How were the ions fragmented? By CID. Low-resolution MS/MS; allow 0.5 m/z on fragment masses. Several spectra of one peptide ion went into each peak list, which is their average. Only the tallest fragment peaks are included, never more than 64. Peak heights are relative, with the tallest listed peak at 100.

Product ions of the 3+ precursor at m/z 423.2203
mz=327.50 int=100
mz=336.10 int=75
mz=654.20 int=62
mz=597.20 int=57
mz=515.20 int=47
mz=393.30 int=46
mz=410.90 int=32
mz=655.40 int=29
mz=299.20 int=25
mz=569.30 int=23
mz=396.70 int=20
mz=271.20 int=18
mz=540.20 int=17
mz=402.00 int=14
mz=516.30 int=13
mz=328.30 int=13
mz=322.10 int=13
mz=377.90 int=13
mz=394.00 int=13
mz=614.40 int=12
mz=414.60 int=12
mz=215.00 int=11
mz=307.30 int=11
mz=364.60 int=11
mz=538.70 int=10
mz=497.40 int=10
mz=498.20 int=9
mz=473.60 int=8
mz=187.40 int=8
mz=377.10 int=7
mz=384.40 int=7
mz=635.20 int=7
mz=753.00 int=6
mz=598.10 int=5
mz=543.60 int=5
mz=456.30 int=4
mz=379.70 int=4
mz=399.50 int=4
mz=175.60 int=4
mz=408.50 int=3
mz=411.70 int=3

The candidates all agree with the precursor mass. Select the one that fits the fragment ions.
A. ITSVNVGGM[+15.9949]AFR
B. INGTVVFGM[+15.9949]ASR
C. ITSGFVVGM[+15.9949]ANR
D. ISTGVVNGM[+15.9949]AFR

Select A (ITSVNVGGM[+15.9949]AFR). Counting the matched b and y ions gives 13 for A, 1 for B, 2 for C and 6 for D.

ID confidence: almost certain
Explained peaks: 327.50 [y(6)^2] | 336.10 [b(7)^2] | 654.20 [y(6)] | 597.20 [y(5)] | 515.20 [b(5)] | 393.30 [y(3)] | 540.20 [y(4)] | 516.30 [b(5)+i] | 322.10 [y(2)] | 614.40 [b(6)] | 215.00 [b(2)] | 364.60 [b(8)^2] | 473.60 [b(10)^2] | 377.10 [y(7)^2] | 598.10 [y(5)+i]